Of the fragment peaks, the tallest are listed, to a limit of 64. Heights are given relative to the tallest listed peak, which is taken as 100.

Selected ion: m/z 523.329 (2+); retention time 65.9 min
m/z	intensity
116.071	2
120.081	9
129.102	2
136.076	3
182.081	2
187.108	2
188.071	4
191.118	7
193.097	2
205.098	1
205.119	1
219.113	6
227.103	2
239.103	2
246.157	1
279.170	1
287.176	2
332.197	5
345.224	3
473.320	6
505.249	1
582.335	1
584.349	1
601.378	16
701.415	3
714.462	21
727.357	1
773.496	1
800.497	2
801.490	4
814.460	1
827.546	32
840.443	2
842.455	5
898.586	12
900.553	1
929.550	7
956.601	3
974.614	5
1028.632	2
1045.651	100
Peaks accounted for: y2 +RA = 246.16 | y3 +V = 345.22 | y4 +K = 473.32 | y5 +Q = 601.38 | y6 +L = 714.46 | y7 +L = 827.55 | y8 +A = 898.59 | b2 +FA = 219.11 | b3 +L = 332.20 | b7 = 800.50 | b8 +R = 956.60 | y5-NH3 = 584.35 | a2 = 191.12 | parent = 1045.65 | F immonium = 120.08
Putative peptide: FALLQKVRA (0.99)
Mods: none
Elemental formula: C49H84N14O11
Bond coverage: 8 of 8
Precursor neutral mass: 1044.643 Da
Residues the ladder does not order: none

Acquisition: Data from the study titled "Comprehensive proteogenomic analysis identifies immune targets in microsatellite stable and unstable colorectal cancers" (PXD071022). In terms of species, the sample is from Homo sapiens. Recorded for this sample: material: primary tumor tissue (colon); clinical group: colorectal adenocarcinoma; extract: HLA class I peptides (W6/32 immunoprecipitation). No protease step here; the peptides were measured undigested. Run on Orbitrap Ascend.